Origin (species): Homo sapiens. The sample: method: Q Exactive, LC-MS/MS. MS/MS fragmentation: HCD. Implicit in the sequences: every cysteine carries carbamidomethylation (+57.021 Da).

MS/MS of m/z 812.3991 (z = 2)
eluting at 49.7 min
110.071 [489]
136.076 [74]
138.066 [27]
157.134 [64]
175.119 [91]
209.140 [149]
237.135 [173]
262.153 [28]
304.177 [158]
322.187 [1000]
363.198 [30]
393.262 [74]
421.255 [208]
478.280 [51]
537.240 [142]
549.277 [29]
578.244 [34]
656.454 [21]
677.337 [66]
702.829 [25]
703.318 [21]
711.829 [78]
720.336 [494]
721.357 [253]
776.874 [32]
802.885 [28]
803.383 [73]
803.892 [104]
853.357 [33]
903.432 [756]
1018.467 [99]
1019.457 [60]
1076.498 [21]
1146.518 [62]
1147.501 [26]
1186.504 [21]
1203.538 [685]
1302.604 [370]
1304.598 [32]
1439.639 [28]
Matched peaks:
m/z 175.12: y1 +R
m/z 262.15: y2 +S
m/z 363.20: y3 +T
m/z 549.28: y4 +W
m/z 677.34: y5 +Q
m/z 903.43: y7 +PE
m/z 1018.47: y8 +D
m/z 1146.52: y9 +Q
m/z 1203.54: y10 +G
m/z 1302.60: y11 +V
m/z 720.34: y12++ +H
m/z 776.87: y13++ +I
m/z 322.19: b3 +AIH
m/z 421.26: b4 +V
m/z 478.28: b5 +G
m/z 721.36: b7 +QD
m/z 1186.50: y10-NH3
m/z 711.83: y12-NH3++
m/z 304.18: b3-H2O
m/z 157.13: a2
m/z 393.26: a4
m/z 803.38: prec-H2O++
m/z 803.89: prec-NH3++
m/z 209.14: int. HV-CO
m/z 237.14: int. HV
m/z 110.07: imm(H)
Peptide matches:
* AIHVGQDPEQWTSR, 99%
PTMs: none | Formula: C70H106N22O23 | Backbone bonds with an ion: 12 of 13 | Protein match: Cystathionine gamma-lyase (CTH, P32929) | Position in protein: 22-35 | Residues whose order the peaks leave open: P8-E9